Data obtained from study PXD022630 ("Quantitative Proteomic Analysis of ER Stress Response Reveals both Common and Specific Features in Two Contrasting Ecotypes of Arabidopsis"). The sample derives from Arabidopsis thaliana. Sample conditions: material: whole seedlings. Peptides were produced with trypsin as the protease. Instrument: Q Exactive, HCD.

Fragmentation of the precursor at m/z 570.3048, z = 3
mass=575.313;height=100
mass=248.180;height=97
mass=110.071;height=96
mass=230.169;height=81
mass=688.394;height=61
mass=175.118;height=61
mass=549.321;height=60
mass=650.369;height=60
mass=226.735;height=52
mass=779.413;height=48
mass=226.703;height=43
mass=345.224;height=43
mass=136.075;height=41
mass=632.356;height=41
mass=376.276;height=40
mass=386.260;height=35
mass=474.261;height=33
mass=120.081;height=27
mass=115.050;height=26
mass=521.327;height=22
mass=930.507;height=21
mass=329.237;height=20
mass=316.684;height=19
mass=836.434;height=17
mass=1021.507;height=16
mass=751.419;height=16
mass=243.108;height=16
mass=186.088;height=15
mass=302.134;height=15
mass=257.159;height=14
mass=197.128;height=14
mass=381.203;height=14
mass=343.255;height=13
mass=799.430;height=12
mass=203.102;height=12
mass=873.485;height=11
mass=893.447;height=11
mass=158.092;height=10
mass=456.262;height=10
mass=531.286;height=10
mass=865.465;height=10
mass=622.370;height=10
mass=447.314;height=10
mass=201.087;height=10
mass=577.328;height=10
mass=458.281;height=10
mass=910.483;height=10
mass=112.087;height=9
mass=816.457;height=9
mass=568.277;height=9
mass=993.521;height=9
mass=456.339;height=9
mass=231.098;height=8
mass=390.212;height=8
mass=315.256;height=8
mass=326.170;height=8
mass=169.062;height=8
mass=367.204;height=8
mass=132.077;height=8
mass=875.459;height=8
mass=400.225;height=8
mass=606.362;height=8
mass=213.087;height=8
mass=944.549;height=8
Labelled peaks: 112.087 -> imm R-NH3, 115.050 -> int GG, 136.075 -> imm Y, 158.092 -> y1-NH3, 175.118 -> y1, 186.088 -> int GQ, 201.087 -> int EA, 203.102 -> int TE-CO, 213.087 -> int TE-H2O, 230.169 -> cleaved tag, 231.098 -> int TE, 243.108 -> int GGQ, 257.159 -> y2-NH3, 302.134 -> int TEA, 329.237 -> b1, 345.224 -> y3, 386.260 -> b2, 400.225 -> y7-NH3²⁺, 456.262 -> y4-H2O, 474.261 -> y4, 521.327 -> a3, 549.321 -> b3, 575.313 -> y5, 622.370 -> a4, 632.356 -> b4-H2O, 650.369 -> b4, 688.394 -> y6, 751.419 -> a5, 779.413 -> b5, 799.430 -> y7-NH3, 816.457 -> y7, 836.434 -> b6, 865.465 -> a7, 873.485 -> y8, 893.447 -> b7, 930.507 -> y9, 993.521 -> a8, 1021.507 -> b8
Leading candidate: (tmt)-VGYTEGGQLTEAVR - high, 99%
Modifications: a TMT 6/10/11-plex tag on the N-terminus
Precursor mass error: -4.0 ppm
Bonds covered: 12 of 13
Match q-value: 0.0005
Precursor neutral mass: 1707.893 Da
Specificity: one end was not made by the enzyme
Residues whose order the peaks leave open: A12-V13